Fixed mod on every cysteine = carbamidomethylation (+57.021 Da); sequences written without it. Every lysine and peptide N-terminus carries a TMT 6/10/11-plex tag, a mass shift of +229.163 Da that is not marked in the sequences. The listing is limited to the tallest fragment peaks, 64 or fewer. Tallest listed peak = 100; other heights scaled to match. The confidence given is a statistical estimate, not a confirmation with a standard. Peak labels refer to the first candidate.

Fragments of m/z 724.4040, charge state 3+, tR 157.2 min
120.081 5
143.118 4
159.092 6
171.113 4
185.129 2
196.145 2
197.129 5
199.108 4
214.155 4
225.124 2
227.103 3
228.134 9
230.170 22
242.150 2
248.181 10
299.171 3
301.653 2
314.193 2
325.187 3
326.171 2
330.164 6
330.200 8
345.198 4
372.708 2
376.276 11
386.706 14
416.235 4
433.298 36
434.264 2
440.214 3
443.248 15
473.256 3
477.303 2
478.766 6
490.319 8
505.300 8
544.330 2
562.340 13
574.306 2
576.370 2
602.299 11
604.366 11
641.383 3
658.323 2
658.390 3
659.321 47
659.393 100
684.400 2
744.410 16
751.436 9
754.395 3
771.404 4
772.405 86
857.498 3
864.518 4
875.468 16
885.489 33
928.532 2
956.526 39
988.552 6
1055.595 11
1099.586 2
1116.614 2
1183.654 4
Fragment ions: 376.28 y(1) +K; 433.30 y(2) +G; 562.34 y(3) +E; 659.39 y(4) +P; 330.20 y(4)++; 875.47 y(6) +TD; 988.55 y(7) +I; 1116.61 y(8) +Q; 345.20 b(1) +D; 416.24 b(2) +A; 473.26 b(3) +G; 602.30 b(4) +E; 659.32 b(5) +G; 772.41 b(6) +L; 885.49 b(7) +L; 956.53 b(8) +A; 1055.60 b(9) +V; 1183.65 b(10) +Q; 544.33 y(3)-H2O; 641.38 y(4)-H2O; 1099.59 y(8)-NH3; 754.40 b(6)-H2O; 574.31 a(4); 744.41 a(6); 857.50 a(7); 928.53 a(8); 143.12 internal GL-CO; 171.11 internal GL; 185.13 internal LA; 199.11 internal PE-CO; 214.16 internal QI-CO; 227.10 internal PE; 228.13 internal VQ; 242.15 internal QI; 299.17 internal AVQ; 330.16 internal ITD; 230.17 cleaved tag
Call: DAGEGLLAVQITDPEGK
Match probability: 99%
Elemental formula: C89[13C]8H161N21[15N]2O32 | Precursor mass error: +0.7 ppm | Share of listed intensity explained: 80% | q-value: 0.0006 | Protein's organism: Homo sapiens | Order not fixed by the main ion series: T12-D13

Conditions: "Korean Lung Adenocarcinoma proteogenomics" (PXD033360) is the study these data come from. The sample was taken from Homo sapiens. Sample details: material: lung tissue; clinical group: never-smoker lung adenocarcinoma without EGFR or ALK alteration; extract: tryptic peptides, high-pH reversed-phase fraction, global proteome; fraction: 3. Digestion of the proteins employed trypsin. Mass spectrometer: Q Exactive. Fragmentation method: HCD.